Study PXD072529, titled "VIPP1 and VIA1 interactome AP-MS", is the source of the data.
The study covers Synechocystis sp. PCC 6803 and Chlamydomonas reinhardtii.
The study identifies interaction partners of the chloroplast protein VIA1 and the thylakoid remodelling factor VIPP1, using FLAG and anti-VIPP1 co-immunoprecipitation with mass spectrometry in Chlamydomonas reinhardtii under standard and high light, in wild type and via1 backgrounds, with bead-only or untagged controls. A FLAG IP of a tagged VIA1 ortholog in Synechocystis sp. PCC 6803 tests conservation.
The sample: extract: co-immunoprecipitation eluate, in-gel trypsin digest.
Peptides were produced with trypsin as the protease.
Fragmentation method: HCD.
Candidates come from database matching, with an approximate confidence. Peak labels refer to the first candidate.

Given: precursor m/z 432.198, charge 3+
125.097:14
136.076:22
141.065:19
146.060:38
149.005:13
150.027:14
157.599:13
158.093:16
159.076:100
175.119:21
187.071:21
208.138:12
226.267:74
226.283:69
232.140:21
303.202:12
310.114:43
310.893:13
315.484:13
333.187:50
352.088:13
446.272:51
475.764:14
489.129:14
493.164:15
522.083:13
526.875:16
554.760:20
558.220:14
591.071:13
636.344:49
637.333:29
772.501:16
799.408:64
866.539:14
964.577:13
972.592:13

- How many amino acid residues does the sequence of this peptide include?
  The peptide has 11 residues.

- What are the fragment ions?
  159.076: a(2) | 799.408: y(6) | 446.272: y(4) | 333.187: y(3) | 636.344: y(5) | 310.114: internal-DGH | 136.076: imm. Y | 187.071: b(2) | 175.119: y(1) | 232.140: y(2) | 554.760: y(9) 2+ | 158.093: y(1)-NH3

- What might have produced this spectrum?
    DADGHYW[+3.9949]ITGR [probable]

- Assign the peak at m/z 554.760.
  The signal at m/z 554.760 is annotated y(9) 2+: the last 9 residues (DGHYWITGR), charge 2+.

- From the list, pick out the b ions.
  b2.